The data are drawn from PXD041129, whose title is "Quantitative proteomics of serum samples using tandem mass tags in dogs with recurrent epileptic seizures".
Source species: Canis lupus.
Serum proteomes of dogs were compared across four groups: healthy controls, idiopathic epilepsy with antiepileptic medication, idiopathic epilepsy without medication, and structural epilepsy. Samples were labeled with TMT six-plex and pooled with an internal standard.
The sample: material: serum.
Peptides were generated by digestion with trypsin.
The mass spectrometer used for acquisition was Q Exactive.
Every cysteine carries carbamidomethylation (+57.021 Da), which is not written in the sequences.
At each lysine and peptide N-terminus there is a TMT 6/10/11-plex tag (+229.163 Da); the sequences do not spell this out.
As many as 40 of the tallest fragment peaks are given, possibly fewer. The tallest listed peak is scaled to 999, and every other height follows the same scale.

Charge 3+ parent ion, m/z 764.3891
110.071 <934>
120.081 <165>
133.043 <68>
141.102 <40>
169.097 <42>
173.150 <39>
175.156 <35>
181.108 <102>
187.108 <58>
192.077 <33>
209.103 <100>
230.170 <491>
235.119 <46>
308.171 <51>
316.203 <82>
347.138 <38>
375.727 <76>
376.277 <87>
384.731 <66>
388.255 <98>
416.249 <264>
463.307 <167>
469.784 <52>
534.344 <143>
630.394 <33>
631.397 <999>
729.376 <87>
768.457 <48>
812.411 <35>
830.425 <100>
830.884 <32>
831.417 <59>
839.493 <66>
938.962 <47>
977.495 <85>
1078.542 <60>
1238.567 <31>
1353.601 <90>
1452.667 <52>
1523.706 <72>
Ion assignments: 110.071 imm(H), 120.081 imm(F), 133.043 imm(C(cam)), 141.102 int. PA-CO, 169.097 int. PA, 181.108 int. AH-CO, 209.103 int. AH, 230.170 whole tag, 235.119 int. HP, 308.171 int. VAH, 316.203 y(4)^2, 375.727 y(5)-H2O^2, 376.277 y(1), 384.731 y(5)^2, 388.255 a(1), 416.249 b(1), 463.307 y(2), 469.784 y(7)^2, 534.344 y(3), 631.397 y(4), 729.376 b(4), 768.457 y(5), 812.411 b(5)-H2O, 830.425 b(5), 830.884 b(12)^2, 839.493 y(6), 977.495 b(6), 1078.542 b(7), 1238.567 b(8), 1353.601 b(9), 1452.667 b(10), 1523.706 b(11)
Putative IDs:
1. WPSETFTCN[+0.9840]VAHPASK: 99%
Modifications: deamidation on N9
Mass error: -0.1 ppm
Share of listed intensity explained: 93%
Bond coverage: 13 of 15
Observed mass: 2290.145 Da
Order not fixed by the main ion series: P2-E4